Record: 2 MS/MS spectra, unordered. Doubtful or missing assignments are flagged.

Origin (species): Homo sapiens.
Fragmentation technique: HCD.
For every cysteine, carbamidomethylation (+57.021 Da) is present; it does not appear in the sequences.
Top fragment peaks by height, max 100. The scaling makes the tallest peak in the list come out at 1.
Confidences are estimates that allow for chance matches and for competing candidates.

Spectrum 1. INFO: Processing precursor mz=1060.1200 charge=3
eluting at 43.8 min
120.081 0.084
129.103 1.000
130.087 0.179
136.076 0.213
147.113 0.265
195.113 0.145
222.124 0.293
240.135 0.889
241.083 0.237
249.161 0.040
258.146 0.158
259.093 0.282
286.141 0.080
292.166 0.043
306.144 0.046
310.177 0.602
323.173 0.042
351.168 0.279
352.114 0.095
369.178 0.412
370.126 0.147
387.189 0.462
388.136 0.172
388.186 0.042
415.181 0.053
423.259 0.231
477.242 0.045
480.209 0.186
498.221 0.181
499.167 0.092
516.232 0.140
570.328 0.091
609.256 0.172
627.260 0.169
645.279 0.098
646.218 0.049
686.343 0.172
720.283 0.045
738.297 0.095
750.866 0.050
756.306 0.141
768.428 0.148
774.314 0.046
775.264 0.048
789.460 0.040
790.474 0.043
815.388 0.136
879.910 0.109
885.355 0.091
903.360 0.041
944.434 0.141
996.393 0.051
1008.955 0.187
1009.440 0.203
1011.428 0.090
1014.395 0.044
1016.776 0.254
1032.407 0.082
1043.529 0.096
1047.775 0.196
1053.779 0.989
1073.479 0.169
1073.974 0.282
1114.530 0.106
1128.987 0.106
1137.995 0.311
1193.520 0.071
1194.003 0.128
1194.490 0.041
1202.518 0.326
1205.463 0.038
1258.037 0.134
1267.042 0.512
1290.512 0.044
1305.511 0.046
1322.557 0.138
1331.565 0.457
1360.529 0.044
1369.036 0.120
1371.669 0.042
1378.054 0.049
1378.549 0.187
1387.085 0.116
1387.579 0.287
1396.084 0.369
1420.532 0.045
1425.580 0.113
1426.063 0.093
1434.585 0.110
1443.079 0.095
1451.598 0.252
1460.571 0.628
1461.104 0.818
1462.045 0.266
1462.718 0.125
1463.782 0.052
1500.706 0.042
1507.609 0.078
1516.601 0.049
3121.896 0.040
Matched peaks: b21-H2O++ (1331.565), b2 (259.093), b2-H2O (241.083), imm Y (136.076), b3 (388.136), b3-H2O (370.126), b4-H2O (499.167), b5 (646.218), b6 (775.264)
Candidates:
1. EEEEEEEEEEEEIDLDNQRLYAQLPA, 60%

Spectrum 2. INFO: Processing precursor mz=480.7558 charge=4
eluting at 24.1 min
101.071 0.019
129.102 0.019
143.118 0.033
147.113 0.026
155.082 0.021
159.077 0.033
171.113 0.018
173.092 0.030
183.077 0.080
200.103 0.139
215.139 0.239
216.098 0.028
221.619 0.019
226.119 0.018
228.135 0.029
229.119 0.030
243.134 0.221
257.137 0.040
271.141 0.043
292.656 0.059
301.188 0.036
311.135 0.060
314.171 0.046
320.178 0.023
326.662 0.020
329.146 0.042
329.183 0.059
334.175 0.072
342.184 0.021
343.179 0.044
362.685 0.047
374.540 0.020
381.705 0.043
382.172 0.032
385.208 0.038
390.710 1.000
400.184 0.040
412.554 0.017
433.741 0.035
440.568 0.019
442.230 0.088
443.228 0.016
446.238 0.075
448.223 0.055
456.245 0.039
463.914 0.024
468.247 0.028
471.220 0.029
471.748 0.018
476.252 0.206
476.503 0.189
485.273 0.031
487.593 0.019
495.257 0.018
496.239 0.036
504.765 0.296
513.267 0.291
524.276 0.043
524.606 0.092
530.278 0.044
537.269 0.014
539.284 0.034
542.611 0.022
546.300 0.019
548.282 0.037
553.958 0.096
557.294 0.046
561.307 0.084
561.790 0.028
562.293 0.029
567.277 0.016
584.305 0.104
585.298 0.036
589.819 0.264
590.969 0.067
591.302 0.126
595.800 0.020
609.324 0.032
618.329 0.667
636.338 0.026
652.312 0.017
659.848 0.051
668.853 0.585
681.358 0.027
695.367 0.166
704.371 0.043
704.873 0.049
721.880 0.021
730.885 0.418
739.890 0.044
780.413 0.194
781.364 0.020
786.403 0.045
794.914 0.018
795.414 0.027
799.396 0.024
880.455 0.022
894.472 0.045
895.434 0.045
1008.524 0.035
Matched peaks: y6++ (390.710), y11++ (618.329), y12++ (668.853), y14-H2O++ (730.885), y8++ (504.765), b5 (513.267), y10++ (589.819), a2 (215.139), b2 (243.134), parent-H2O++++ (476.252), y6 (780.413), parent-NH3++++ (476.503), y13-H2O++ (695.367), int(AQ) (200.103), b6 (584.305), b4 (442.230), y9++ (561.307), y12+++ (446.238), int(EAQ-H2O) (311.135), int(TGGI) (329.183), y7++ (448.223), y12-H2O++ (659.848), y13++ isotope (704.873), b3 (314.171), b10-H2O (894.472), y7 (895.434), y14++ (739.890), y6-H2O++ (381.705), int(AQA) (271.141), y13++ (704.371), int(EAQ) (329.146), int(EAQA) (400.184), b5-NH3 (496.239), y8 (1008.524), int(TG) (159.077), int(GI-CO) (143.118), y11-H2O++ (609.324), a5 (485.273), int(ID) (229.119), int(AT) (173.092), int(GGI) (228.135), int(TGG) (216.098), y15-H2O++ isotope (795.414), y1 (147.113), b9 (799.396), int(AT-H2O) (155.082), y5++ (342.184), y9+++ (374.540), imm Q (101.071), y4 (546.300), y1-H2O (129.102), int(GI) (171.113), b5-H2O (495.257), y15-H2O++ (794.914), y11+++ (412.554), b6-NH3 (567.277)
Candidates:
1. LEAQAATGGIIDPHRNEK, 99%
Bonds covered: 14 of 17